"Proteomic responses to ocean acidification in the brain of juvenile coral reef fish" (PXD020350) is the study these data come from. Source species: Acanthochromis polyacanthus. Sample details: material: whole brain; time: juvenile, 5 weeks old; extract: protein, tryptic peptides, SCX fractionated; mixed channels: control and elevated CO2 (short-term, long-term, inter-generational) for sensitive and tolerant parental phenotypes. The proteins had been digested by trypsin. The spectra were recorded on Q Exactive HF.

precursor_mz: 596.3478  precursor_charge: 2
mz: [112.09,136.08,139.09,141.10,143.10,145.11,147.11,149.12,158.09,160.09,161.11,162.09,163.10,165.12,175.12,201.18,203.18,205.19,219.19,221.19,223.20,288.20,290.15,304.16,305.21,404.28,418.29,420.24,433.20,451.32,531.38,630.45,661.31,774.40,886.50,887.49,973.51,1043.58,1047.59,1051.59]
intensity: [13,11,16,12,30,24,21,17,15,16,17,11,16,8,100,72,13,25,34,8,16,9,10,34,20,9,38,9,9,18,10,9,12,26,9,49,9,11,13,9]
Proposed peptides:
1. [iTRAQ8plex]-LLVEEER - 0.99
Molecular formula: C45[13C]7H90N13[15N]O17; Monoisotopic mass: 1190.6814 Da; Error: -0.3 ppm; Cleavages seen: 6 of 6; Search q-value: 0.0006; Measured neutral mass: 1190.681 Da
What each peak is: 112.09: imm R-NH3 | 158.09: y1-NH3+ | 175.12: y1+ | 304.16: y2+ | 418.29: b1+ | 433.20: y3+ | 531.38: b2+ | 630.45: b3+ | 661.31: y5+ | 774.40: y6+